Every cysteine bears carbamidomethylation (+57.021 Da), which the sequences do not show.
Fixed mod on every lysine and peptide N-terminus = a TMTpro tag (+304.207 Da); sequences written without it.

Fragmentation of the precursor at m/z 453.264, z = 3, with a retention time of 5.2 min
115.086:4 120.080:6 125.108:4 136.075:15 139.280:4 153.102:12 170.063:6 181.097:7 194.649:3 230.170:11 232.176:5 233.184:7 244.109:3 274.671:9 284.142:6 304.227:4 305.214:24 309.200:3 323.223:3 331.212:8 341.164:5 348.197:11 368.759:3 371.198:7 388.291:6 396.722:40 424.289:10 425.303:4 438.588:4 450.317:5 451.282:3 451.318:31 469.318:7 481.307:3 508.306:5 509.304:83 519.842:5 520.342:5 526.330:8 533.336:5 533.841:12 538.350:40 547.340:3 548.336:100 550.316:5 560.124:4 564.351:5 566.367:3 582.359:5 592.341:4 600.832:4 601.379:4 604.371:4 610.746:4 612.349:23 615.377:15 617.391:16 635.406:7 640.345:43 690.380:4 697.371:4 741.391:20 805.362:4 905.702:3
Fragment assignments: 451.318 = y1 +K, 520.342 = y2 +S[Dehydrated], 617.391 = y3 +P, 309.200 = y3++, 509.304 = b2 +FG, 640.345 = b3 +M, 741.391 = b4 +T, 424.289 = a1, 481.307 = a2, 612.349 = a3, 120.080 = immonium F, 305.214 = cleaved tag
Proposed peptide: FGMTPS[Dehydrated]K 60%; FGMT[Dehydrated]PSK 5%
Too few site-determining ions to place the modification firmly.
Neutral mass: 1356.770 Da

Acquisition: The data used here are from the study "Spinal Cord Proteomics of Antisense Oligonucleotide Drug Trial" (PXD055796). The sample is from Homo sapiens. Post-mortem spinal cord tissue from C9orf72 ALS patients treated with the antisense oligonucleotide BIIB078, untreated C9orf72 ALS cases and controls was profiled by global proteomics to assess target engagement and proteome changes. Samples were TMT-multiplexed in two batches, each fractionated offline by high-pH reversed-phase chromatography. Sample details: run type: fraction series; material: spinal cord tissue; extract: high-pH reversed-phase peptide fraction; fraction: 25. Digested with trypsin. How were the spectra acquired? On Orbitrap Astral, using HCD.